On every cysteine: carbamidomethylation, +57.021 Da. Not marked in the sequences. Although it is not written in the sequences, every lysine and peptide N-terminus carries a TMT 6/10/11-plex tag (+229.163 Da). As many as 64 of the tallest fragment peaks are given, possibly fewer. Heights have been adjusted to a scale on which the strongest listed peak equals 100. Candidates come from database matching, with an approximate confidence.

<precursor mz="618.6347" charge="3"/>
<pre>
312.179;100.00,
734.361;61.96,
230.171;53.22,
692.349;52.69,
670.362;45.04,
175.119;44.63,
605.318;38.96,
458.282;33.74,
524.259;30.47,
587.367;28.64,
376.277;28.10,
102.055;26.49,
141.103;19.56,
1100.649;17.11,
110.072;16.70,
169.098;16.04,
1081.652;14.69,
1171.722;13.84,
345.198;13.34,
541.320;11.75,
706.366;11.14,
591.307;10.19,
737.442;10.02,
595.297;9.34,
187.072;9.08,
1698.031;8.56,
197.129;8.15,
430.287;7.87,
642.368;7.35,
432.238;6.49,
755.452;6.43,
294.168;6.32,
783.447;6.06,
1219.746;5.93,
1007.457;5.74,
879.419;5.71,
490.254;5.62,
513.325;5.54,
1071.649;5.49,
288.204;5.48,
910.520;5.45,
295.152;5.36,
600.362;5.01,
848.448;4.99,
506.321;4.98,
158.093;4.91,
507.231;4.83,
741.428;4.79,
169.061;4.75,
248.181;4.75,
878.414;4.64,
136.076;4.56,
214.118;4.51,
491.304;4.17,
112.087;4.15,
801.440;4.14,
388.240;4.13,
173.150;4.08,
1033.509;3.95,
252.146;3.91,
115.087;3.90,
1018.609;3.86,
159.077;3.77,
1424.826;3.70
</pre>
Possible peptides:
- DIM[Oxidation]EIEGEPAPDHR (very high, 99%)
PTMs: oxidation on M3; Elemental formula: C75[13C]4H125N20[15N]O28S; Calculated mass: 1852.8828 Da; Matched intensity: 71%; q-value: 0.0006; Source protein: Microtubule-actin cross-linking factor 1, isoforms 1/2/3/4/5 (MACF1, Q9UPN3); Protein positions: 4067-4080; Measured neutral mass: 1852.882 Da
Ions assigned: imm. E (102.055), imm. H (110.072), imm. R-NH3 (112.087), internal PA-CO (141.103), y(1)-NH3 (158.093), internal EG-CO (159.077), internal EG-H2O (169.061), internal PA (169.098), y(1) (175.119), internal EG (187.072), cleaved tag (230.171), y(2)-H2O (294.168), y(2)-NH3 (295.152), y(2) (312.179), b(1) (345.198), a(2) (430.287), b(2) (458.282), y(4)-NH3 (507.231), y(4) (524.259), b(3)-CH4SO (541.320), y(5) (595.297), b(3) (605.318), b(4)-CH4SO (670.362), y(6) (692.349), a(4) (706.366), b(4) (734.361), b(5)-CH4SO (783.447), y(8) (878.414), y(9) (1007.457), b(7) (1033.509)

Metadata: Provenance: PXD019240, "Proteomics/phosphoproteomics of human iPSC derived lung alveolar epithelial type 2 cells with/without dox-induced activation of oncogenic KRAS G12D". Sample organism: Homo sapiens. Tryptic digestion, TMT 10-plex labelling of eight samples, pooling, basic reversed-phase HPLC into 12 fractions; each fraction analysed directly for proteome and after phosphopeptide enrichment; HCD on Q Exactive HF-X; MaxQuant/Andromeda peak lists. The sample: strain: iPSC line with NKX2-1 GFP and SFTPC tdTomato reporters; material: iPSC-derived alveolar epithelial type 2 cells; genotype: doxycycline-inducible KRAS G12D in AAVS1; extract: whole proteome; tmt mix: doxycycline vs vehicle. Proteins were proteolysed with trypsin. Data were collected on Q Exactive HF-X. Processing: isotope clusters collapsed and converted to charge 1; other peaks left as measured.